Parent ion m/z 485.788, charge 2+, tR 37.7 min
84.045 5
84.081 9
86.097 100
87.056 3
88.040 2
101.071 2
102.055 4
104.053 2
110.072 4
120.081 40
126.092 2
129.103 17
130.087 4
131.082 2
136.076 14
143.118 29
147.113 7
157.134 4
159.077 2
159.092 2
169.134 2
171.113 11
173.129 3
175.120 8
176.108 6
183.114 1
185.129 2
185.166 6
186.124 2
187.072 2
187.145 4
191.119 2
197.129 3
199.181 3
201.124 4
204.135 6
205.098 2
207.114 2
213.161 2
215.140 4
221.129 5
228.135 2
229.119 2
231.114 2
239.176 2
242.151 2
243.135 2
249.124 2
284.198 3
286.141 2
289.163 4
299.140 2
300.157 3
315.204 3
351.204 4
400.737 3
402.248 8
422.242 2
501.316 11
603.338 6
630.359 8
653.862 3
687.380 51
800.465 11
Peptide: GLIGEVINR (prob. 65%); or GLIGEIVNR (prob. 35%)
Observed mass: 969.561 Da
Peak identities, taking the likeliest candidate:
- 84.045: E-H2O immonium
- 86.097: L/I immonium
- 87.056: N immonium
- 102.055: E immonium
- 143.118: a2
- 159.077: internal-GE-CO
- 171.113: b2
- 175.120: y1
- 185.166: internal-VI-CO
- 187.072: internal-GE
- 201.124: internal-EV-CO
- 213.161: internal-VI
- 228.135: internal-IN
- 229.119: internal-EV
- 284.198: b3
- 286.141: internal-GEV
- 289.163: y2
- 300.157: internal-IGE
- 400.737: y7²⁺
- 402.248: y3
- 501.316: y4
- 630.359: y5
- 687.380: y6
- 800.465: y7

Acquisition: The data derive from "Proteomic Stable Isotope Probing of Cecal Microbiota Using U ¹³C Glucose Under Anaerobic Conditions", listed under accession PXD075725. Sample conditions: organism: mouse cecal microbiota; treatment: 100% U-13C glucose labelling; medium: deoxygenated M9 medium with 0.3 g/L sodium thioglycolate; setting: anaerobic incubation. Peptides were produced with trypsin as the protease. Instrument used: Orbitrap Fusion Lumos. Fragmentation used: HCD.